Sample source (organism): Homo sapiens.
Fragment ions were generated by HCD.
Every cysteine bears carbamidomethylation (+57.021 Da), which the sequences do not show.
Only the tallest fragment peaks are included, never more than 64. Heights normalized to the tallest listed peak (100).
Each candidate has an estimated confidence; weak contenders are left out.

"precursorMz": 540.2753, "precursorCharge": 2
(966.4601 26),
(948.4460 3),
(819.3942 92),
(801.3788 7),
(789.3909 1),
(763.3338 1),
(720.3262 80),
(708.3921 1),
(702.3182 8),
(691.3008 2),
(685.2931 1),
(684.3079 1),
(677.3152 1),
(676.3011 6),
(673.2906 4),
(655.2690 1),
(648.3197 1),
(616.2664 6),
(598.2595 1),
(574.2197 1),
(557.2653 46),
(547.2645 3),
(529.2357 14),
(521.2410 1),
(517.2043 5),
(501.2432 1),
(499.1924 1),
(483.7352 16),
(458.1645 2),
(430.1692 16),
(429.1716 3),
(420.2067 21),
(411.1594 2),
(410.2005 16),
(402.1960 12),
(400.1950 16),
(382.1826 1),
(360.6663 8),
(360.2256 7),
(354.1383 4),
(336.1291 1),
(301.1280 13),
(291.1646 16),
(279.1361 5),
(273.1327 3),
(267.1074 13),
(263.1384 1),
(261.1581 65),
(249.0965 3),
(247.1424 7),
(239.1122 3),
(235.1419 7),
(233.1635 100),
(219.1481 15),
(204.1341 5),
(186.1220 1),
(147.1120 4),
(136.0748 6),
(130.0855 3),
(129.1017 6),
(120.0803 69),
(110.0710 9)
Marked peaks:
| m/z | ion |
|---|---|
| 110.0710 | imm H |
| 120.0803 | imm F |
| 129.1017 | y1-18 |
| 130.0855 | y1-17 |
| 136.0748 | imm Y |
| 147.1120 | y1 |
| 186.1220 | y2-18 |
| 204.1341 | y2 |
| 219.1481 | internal FV-28 |
| 233.1635 | a2 |
| 235.1419 | internal VY-28 |
| 239.1122 | internal HE-28 |
| 247.1424 | internal FV |
| 249.0965 | internal HE-18 |
| 261.1581 | b2 |
| 263.1384 | internal VY |
| 267.1074 | internal HE |
| 273.1327 | internal YH-28 |
| 279.1361 | y5^2 |
| 291.1646 | y3 |
| 301.1280 | internal YH |
| 336.1291 | internal HES-18 |
| 354.1383 | internal HES |
| 360.2256 | b3 |
| 360.6663 | y6^2 |
| 400.1950 | internal VYH |
| 402.1960 | y4-18 |
| 410.2005 | y7^2 |
| 411.1594 | internal HESG |
| 420.2067 | y4 |
| 430.1692 | internal YHE |
| 483.7352 | y8^2 |
| 517.2043 | internal YHES |
| 529.2357 | internal VYHE |
| 547.2645 | internal FVYH |
| 557.2653 | y5 |
| 702.3182 | y6-18 |
| 720.3262 | y6 |
| 789.3909 | b6 |
| 801.3788 | y7-18 |
| 819.3942 | y7 |
| 948.4460 | y8-18 |
| 966.4601 | y8 |
Plausible peptides:
#1 LFVYHESGK, firm, 99%
Modifications: none | Elemental formula: C51H74N12O14 | Calculated mass: 1078.5447 Da | Mass error: -8.0 ppm | Cleavages seen: 8 of 8 | Order not fixed by the main ion series: none